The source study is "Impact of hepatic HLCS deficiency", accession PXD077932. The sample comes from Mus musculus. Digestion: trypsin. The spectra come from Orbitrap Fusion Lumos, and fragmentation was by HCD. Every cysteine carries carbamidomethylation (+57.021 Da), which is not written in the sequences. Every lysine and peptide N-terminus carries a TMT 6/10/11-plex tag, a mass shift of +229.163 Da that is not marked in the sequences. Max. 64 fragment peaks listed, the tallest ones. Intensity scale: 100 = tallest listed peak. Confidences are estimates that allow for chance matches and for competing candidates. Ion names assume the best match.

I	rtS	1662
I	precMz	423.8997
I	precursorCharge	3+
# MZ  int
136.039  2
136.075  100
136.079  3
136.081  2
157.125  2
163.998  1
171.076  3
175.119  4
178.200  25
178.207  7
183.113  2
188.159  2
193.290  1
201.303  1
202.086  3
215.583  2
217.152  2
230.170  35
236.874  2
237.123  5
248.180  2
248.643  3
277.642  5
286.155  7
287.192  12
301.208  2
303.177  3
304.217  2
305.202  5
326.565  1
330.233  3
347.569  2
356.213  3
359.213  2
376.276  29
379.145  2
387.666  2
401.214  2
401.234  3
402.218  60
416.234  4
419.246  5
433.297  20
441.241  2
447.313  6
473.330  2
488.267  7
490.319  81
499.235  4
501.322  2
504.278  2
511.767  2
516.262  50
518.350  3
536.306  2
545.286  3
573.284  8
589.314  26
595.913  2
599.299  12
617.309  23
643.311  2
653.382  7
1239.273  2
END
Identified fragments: y1 = 376.276, y2 = 433.297, y2^2+ = 217.152, y3 = 490.319, y4 = 653.382, b1 = 287.192, b2 = 402.218, b3 = 516.262, b4 = 617.309, b3-NH3 = 499.235, b4-H2O = 599.299, a3 = 488.267, a4 = 589.314, immonium Y = 136.075, intact tag = 230.170
Candidate: GDNTYGGK, 99%
Backbone bonds with an ion: 7 of 7
Taxon: Mus musculus
Stretches of unproven order: none